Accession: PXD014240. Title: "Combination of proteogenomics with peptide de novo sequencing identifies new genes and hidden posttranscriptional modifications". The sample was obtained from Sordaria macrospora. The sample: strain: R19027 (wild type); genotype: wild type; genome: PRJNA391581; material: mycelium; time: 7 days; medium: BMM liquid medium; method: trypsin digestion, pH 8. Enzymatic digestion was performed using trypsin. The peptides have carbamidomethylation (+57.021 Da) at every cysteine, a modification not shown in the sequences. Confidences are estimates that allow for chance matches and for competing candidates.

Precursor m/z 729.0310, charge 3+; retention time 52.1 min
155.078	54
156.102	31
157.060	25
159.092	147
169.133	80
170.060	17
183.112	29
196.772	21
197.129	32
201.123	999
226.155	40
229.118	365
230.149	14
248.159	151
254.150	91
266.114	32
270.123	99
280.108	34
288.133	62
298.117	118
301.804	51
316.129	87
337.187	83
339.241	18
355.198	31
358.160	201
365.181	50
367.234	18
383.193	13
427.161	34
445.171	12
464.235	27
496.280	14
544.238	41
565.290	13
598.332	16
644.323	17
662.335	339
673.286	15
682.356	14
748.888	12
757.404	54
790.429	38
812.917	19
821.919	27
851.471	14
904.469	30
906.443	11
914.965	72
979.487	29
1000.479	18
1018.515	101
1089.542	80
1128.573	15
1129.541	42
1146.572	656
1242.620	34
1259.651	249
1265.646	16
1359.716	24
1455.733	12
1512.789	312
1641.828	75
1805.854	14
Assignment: DIEWEGPVLGANNKPTSETK (secure, 99%)
Share of listed intensity explained: 83%
Bonds covered: 13 of 19
Taxon: Sordaria macrospora
Neutral mass: 2184.071 Da
Order taken from the database: D1-I2, G6-V8, P15-T16, S17-E18, T19-K20
Explained peaks: {"immonium W": 159.092, "int(PV-CO)": 169.133, "int(PV)": 197.129, "a2": 201.123, "int(KP)": 226.155, "b2": 229.118, "y2-H2O": 230.149, "y2": 248.159, "int(GPV)": 254.150, "int(EW-CO)": 288.133, "int(EW-H2O)": 298.117, "int(EW)": 316.129, "b3": 358.160, "int(GPVL)": 367.234, "int(EGPV)": 383.193, "int(EWE-H2O)": 427.161, "int(EWE)": 445.171, "y4": 464.235, "b4": 544.238, "y6-H2O": 644.323, "y6": 662.335, "b5": 673.286, "y7": 790.429, "y16-NH3^2": 812.917, "y8": 904.469, "y9": 1018.515, "y10": 1089.542, "y11-H2O": 1128.573, "y11-NH3": 1129.541, "y11": 1146.572, "y12-NH3": 1242.620, "y12": 1259.651, "y15": 1512.789, "y16": 1641.828}